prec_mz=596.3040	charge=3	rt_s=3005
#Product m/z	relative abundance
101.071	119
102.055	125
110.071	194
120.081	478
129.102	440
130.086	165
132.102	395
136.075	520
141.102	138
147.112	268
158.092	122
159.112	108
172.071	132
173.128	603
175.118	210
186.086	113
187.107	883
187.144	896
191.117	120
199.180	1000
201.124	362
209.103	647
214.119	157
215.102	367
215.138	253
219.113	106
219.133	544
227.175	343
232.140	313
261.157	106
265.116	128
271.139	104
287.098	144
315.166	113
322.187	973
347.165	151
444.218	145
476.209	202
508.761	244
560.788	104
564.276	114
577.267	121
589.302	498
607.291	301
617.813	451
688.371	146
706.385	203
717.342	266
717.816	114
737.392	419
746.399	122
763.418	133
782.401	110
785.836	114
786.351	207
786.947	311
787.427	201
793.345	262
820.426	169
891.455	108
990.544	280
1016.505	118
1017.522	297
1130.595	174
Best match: AHLPTSVNANGK(gg)YTSL
Estimated probability: 99%
PTMs: a diglycine remnant of ubiquitin on K12
Calculated monoisotopic mass: 1785.9010 Da
Precursor mass error: -6.0 ppm
Share of listed intensity explained: 29%
Measured neutral mass: 1785.890 Da
Cleavage: one end was not made by the enzyme
Residues the ladder does not order: A1-H2, P4-V7, G11-T14
Interpreted peaks: 110.071 is imm(H), 132.102 is y1, 136.075 is imm(Y), 201.124 is y2-H2O, 209.103 is b2, 219.133 is y2, 322.187 is b3, 564.276 is internal GK(gg)YT, 577.267 is internal NGK(gg)Y, 589.302 is b6-H2O, 688.371 is b7-H2O, 706.385 is b7, 782.401 is y6, 820.426 is b8, 891.455 is b9

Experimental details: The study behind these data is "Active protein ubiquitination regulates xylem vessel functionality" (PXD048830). Species sampled: Arabidopsis thaliana. Sample conditions: material: seedling; treatment: dexamethasone (DEX); dose: 10 uM; time: 6 h; medium: Murashige and Skoog medium; extract: ubiquitin remnant (K-ε-GG) peptide immunoprecipitation. Proteins were proteolysed with trypsin. Which instrument and fragmentation? Q Exactive Plus and HCD.